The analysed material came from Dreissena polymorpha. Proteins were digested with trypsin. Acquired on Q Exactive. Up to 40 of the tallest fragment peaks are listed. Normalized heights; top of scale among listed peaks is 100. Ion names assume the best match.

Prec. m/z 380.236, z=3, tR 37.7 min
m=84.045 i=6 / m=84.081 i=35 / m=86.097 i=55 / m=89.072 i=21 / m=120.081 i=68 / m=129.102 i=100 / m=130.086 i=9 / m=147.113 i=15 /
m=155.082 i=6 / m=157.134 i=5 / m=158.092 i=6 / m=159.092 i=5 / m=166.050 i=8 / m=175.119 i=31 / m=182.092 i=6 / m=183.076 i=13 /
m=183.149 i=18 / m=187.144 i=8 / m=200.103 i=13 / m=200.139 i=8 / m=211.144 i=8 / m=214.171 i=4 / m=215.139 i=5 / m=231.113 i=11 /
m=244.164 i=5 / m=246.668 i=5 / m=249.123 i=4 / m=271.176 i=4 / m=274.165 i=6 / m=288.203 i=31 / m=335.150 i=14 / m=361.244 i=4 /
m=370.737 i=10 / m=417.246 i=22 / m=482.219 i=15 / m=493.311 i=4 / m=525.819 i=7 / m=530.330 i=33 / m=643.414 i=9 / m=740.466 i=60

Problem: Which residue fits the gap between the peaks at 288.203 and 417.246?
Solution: The separation is 129.043, consistent with glutamate (E) at residue mass 129.043.

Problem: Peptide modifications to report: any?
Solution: Negative.

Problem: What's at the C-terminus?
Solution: The residue is arginine (R).

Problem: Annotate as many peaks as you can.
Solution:
175.119 → y1
288.203 → y2
417.246 → y3
530.330 → y4
643.414 → y5
740.466 → y6
370.737 → y6++
200.103 → b2
158.092 → y1-NH3
271.176 → y2-NH3
525.819 → y9-NH3++
182.092 → b2-H2O
183.076 → b2-NH3
183.149 → internal-PI-CO
200.139 → internal-AK
211.144 → internal-PI
84.045 → imm. E-H2O
84.081 → imm. K-NH3
86.097 → imm. L/I

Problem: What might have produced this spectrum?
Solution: AQAKPILELR
Match confidence: 99%
Alternative assignments: none

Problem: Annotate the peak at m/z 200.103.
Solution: m/z 200.103 represents b2, namely the first 2 residues (AQ), charge 1+.

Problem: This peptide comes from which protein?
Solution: ELMO domain-containing protein (DPMN_175949, A0A9D4E635), residues 517 to 526.

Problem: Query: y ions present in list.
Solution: y1, y2, y3, y4, y5 and y6.